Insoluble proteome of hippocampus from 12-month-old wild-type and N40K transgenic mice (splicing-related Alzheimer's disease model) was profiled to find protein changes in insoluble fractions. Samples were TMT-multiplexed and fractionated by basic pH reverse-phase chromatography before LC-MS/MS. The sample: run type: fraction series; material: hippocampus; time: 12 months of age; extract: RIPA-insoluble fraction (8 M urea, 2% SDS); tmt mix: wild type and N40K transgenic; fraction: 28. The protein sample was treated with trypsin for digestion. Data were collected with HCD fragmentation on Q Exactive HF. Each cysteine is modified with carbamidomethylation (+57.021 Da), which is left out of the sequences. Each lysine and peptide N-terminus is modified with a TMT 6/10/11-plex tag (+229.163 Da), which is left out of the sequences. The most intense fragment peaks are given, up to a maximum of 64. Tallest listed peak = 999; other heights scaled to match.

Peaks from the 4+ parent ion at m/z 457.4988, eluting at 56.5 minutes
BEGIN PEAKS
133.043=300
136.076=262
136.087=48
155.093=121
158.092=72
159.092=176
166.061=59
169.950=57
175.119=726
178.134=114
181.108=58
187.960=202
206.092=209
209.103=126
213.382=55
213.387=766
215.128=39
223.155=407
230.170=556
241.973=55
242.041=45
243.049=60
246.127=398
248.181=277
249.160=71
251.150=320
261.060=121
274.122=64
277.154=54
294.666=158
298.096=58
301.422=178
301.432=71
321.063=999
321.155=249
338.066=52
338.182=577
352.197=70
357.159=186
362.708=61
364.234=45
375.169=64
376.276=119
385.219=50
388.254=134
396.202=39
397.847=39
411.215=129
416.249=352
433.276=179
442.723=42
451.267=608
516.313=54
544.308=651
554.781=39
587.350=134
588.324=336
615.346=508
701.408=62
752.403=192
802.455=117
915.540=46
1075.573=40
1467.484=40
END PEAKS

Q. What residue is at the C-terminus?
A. Arginine (R)

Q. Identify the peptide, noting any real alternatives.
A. WQAHCLTLHIYR, 0.99

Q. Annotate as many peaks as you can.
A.
175.119: y1
338.182: y2
451.267: y3
588.324: y4
294.666: y4++
701.408: y5
802.455: y6
915.540: y7
1075.573: y8
416.249: b1
544.308: b2
615.346: b3
752.403: b4
158.092: y1-NH3
321.155: y2-NH3
554.781: b7-H2O++
388.254: a1
516.313: a2
587.350: a3
181.108: int(AH-CO)
209.103: int(AH)
223.155: int(LH-CO)
246.127: int(CL-CO)
249.160: int(IY-CO)
251.150: int(LH)
274.122: int(CL)
277.154: int(IY)
298.096: int(HC)
352.197: int(TLH)
357.159: int(CLT-H2O)
364.234: int(LHI)
375.169: int(CLT)
133.043: C(cam) immonium
136.076: Y immonium
159.092: W immonium
230.170: tag ion